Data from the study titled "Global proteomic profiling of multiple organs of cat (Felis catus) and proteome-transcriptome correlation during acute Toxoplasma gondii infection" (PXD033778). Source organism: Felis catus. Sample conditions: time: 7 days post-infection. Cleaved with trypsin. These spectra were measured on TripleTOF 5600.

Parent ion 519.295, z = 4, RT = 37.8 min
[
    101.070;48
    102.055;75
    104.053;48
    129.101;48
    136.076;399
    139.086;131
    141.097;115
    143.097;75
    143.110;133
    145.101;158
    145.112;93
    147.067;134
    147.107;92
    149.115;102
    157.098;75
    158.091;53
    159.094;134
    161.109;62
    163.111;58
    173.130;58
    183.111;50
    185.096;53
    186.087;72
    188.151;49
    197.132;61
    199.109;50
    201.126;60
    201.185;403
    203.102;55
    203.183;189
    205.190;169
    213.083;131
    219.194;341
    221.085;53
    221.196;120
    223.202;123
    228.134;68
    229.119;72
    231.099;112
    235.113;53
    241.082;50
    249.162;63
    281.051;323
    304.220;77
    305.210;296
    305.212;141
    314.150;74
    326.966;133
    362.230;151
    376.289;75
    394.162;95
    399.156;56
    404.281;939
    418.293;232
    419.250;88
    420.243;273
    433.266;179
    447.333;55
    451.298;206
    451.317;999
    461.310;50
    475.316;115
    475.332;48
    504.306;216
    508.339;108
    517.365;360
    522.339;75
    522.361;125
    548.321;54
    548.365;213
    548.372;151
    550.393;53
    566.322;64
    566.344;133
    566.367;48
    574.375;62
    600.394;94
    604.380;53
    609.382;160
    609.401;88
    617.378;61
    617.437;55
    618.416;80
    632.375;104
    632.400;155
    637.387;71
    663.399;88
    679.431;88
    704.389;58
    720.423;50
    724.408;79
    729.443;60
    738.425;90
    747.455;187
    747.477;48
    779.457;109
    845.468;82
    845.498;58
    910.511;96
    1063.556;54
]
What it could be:
1. [iTRAQ8plex]-VITEYLNAQESAK[iTRAQ8plex], very high
Modified residues: an iTRAQ 8-plex tag on the N-terminus and an iTRAQ 8-plex tag on K13
Calculated mass: 2073.1567 Da
Species: Felis catus
Precursor neutral mass: 2073.151 Da
Order not fixed by the main ion series: L6-Q9
Peak identities:
mz,ion
101.07,immonium Q
102.06,immonium E
136.08,immonium Y
305.21,cleaved tag
376.29,a1+
394.16,int TEY
404.28,b1+
451.32,y1+
517.37,b2+
522.36,y2+
600.39,b3-H2O+
609.38,y3+
618.42,b3+
720.42,y4-H2O+
729.44,b4-H2O+
738.43,y4+
747.46,b4+
910.51,b5+